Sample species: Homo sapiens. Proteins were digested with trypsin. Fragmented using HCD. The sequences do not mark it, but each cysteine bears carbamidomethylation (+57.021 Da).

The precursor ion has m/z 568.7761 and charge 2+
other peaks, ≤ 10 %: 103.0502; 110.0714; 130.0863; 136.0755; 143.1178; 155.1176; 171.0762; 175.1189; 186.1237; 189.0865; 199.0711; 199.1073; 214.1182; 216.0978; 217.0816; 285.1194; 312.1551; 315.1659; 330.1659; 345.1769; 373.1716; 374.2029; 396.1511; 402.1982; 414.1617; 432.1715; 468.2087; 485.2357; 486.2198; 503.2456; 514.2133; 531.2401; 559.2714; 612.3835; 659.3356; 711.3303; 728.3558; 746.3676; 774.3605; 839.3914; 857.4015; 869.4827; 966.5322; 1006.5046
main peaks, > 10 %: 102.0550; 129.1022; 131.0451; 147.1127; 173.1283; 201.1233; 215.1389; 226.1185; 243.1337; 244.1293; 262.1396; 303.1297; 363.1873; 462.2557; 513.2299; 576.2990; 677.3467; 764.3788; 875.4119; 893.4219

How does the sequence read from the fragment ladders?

Precursor neutral mass is 1135.538 Da (m/z 568.7761, charge state 2+).

With water plus a proton (19.018) as the starting point, the y ladder from the C-terminus reads:
y1 147.1127: +128.0949 = K
y2 262.1396: +115.0269 = D
y3 363.1873: +101.0477 = T
y4 462.2557: +99.0684 = V
y5 576.2990: +114.0433 = N
y6 677.3467: +101.0477 = T
y7 764.3788: +87.0321 = S
y8 893.4219: +129.0431 = E
y9 1006.5046: +113.0827 = L/I
Difference between MH+ and the last y ion: 130.04 = S with the terminal +43.01

Stepping through the b ions from the N-terminus, beginning from a proton (1.007):
b1 131.0451: +130.0378 = S with the terminal +43.01
b2 244.1293: +113.0842 = L/I
b3 373.1716: +129.0423 = E
b? 774.3605: +401.1889 = residues not identified by this step
b? 875.4119: +101.0514 = T
From the final b ion to the full peptide (MH+, water subtracted): 243.12 = perhaps D + K, or R + S (order unknown)

The matching peptide is [+43.0058]-SLESTNVTDK; 1135.536 Da is its calculated mass. These steps cannot tell L from I.

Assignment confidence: secure, 99%
Peak annotations: 147.1127: y_1, 262.1396: y_2, 363.1873: y_3, 462.2557: y_4, 576.2990: y_5, 677.3467: y_6, 764.3788: y_7, 893.4219: y_8, 1006.5046: y_9, 131.0451: b_1, 244.1293: b_2, 373.1716: b_3, 774.3605: b_7, 875.4119: b_8, 129.1022: y_1-H2O, 130.0863: y_1-NH3, 559.2714: y_5-NH3, 659.3356: y_6-H2O, 746.3676: y_7-H2O, 226.1185: b_2-H2O, 857.4015: b_8-H2O, 103.0502: a_1, 345.1769: a_3, 171.0762: internal ST-H2O, 173.1283: internal VT-CO, 186.1237: internal NV-CO, 189.0865: internal ST, 199.0711: internal ES-H2O, 201.1233: internal VT, 214.1182: internal NV, 215.1389: internal LE-CO, 216.0978: internal TN, 217.0816: internal ES, 243.1337: internal LE, 285.1194: internal STN-H2O, 303.1297: internal STN, 312.1551: internal LES-H2O, 315.1659: internal TNV, 330.1659: internal LES, 402.1982: internal STNV, 432.1715: internal ESTN, 102.0550: immonium E